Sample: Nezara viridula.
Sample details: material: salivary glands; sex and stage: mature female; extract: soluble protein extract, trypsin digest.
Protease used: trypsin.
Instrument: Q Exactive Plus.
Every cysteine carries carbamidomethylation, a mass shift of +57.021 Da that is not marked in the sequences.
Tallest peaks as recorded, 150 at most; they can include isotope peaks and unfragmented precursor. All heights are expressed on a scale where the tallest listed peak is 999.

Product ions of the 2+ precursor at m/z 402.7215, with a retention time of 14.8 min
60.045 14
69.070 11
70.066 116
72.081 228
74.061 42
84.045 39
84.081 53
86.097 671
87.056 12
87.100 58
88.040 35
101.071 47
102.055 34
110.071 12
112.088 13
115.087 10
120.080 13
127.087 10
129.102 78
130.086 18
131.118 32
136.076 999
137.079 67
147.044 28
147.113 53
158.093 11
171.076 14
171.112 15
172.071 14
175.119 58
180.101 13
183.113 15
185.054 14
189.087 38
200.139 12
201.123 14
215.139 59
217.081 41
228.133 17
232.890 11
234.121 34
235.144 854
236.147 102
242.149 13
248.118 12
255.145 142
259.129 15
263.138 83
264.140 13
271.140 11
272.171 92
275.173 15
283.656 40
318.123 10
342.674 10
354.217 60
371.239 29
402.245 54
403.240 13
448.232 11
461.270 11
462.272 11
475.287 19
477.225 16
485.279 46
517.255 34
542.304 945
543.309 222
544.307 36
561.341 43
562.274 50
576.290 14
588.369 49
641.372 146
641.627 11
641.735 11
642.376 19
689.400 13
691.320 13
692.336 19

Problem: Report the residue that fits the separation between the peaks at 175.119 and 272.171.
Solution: It works out to 97.052, which fits proline (P) (residue mass 97.053).

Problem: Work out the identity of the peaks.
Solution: {"175.12": "y1 +R", "272.17": "y2 +P", "371.24": "y3 +V", "485.28": "y4 +N", "542.30": "y5 +G", "641.37": "y6 +V", "263.14": "b2 +YV", "158.09": "y1-NH3", "255.15": "y2-NH3", "354.22": "y3-NH3", "235.14": "a2", "172.07": "int(GN)", "271.14": "int(VGN)", "70.07": "immonium P", "72.08": "immonium V", "87.06": "immonium N", "112.09": "immonium R-NH3", "136.08": "immonium Y", "137.08": "immonium Y isotope", "236.15": "a2 isotope", "264.14": "b2 isotope", "543.31": "y5 isotope", "544.31": "y5 2nd isotope", "642.38": "y6 isotope"}

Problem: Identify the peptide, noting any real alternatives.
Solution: YVGNVPR (secure)